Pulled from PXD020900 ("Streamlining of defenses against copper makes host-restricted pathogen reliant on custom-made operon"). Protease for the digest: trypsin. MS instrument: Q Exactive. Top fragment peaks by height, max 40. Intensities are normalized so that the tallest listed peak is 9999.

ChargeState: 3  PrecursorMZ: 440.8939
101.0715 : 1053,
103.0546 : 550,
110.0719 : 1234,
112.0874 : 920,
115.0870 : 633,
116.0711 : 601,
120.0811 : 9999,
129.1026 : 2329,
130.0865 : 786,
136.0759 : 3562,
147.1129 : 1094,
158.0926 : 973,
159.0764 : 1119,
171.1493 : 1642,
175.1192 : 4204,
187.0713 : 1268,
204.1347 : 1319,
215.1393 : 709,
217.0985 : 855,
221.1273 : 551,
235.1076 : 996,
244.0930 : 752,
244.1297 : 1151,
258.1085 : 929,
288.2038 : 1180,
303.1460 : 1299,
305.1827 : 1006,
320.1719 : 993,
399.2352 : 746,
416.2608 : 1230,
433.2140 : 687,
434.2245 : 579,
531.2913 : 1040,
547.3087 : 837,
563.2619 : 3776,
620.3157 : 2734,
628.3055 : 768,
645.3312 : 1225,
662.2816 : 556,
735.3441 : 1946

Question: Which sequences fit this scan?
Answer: YRQDLNDQLR
Probability: 0.99

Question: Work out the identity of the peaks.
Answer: [(101.0715, "Imm-Q"), (112.0874, "Imm-R-NH3"), (136.0759, "Imm-Y"), (158.0926, "y1-NH3"), (175.1192, "y1"), (288.2038, "y2"), (303.1460, "b2-NH3"), (320.1719, "b2"), (399.2352, "y3-NH3"), (416.2608, "y3"), (531.2913, "y4"), (563.2619, "b4"), (628.3055, "y5-NH3"), (645.3312, "y5")]

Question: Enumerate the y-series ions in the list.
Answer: y1, y2, y3, y4 and y5.

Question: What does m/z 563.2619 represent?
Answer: m/z 563.2619 is identified as b4, representing the first 4 residues (YRQD), charge 1+.